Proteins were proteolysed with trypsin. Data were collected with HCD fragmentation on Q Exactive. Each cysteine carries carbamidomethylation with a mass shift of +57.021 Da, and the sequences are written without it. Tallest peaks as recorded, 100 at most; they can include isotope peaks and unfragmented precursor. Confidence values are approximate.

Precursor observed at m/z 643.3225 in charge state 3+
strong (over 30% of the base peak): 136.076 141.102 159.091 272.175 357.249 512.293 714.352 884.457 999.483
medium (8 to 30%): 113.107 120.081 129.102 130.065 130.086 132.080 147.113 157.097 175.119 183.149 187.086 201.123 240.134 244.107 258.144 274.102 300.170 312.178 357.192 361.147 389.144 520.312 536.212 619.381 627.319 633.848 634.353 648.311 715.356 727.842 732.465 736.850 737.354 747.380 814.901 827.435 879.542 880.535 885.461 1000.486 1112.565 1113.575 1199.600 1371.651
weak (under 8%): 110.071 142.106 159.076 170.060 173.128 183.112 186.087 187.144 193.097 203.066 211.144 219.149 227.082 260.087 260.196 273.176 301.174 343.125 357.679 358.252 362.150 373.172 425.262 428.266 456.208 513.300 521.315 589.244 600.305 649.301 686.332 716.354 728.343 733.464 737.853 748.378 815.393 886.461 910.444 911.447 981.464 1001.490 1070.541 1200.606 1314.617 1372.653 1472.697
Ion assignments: 175.119: y(1) +R | 312.178: y(2) +H | 425.262: y(3) +L | 512.293: y(4) +S | 627.319: y(5) +D | 714.352: y(6) +S | 357.679: y(6)++ | 827.435: y(7) +L | 884.457: y(8) +G | 999.483: y(9) +N[Deamidated] | 1112.565: y(10) +L | 1199.600: y(11) +S | 600.305: y(11)++ | 1314.617: y(12) +D | 1371.651: y(13) +G | 686.332: y(13)++ | 1472.697: y(14) +T | 736.850: y(14)++ | 814.901: y(16)++ +GV | 300.170: b(2) +IW | 357.192: b(3) +G | 649.301: y(12)-NH3++ | 727.842: y(14)-H2O++ | 272.175: a(2) | 129.102: internal GV-CO | 157.097: internal GV | 159.076: internal TG | 173.128: internal VT-CO | 183.112: internal VT-H2O | 201.123: internal VT | 203.066: internal DS | 240.134: internal GVT-H2O | 244.107: internal WG | 258.144: internal GVT | 260.087: internal GDS | 274.102: internal TGD | 373.172: internal VTGD | 110.071: immonium H | 159.091: immonium W | 273.176: a(2) 13C | 301.174: b(2) 13C | 513.300: y(4) 13C | 715.356: y(6) 13C | 716.354: y(6) 13C2 | 728.343: y(14)-H2O++ 13C | 737.354: y(14)++ 13C | 737.853: y(14)++ 13C2 | 885.461: y(8) 13C | 886.461: y(8) 13C2 | 1000.486: y(9) 13C | 1001.490: y(9) 13C2 | 1113.575: y(10) 13C | 1200.606: y(11) 13C | 1372.653: y(13) 13C
Suggested sequence: IWGVTGDSLN[Deamidated]GLSDSLHR
Probability correct: 99%
Other candidates: none in contention
Mods: deamidation on N10 | Formula: C83H130N24O29 | Calculated monoisotopic mass: 1926.9436 Da | Precursor mass error: +1.1 ppm | Cleavages seen: 16 of 17 | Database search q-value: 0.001 | Observed mass: 1926.946 Da | Order not fixed by the main ion series: I1-W2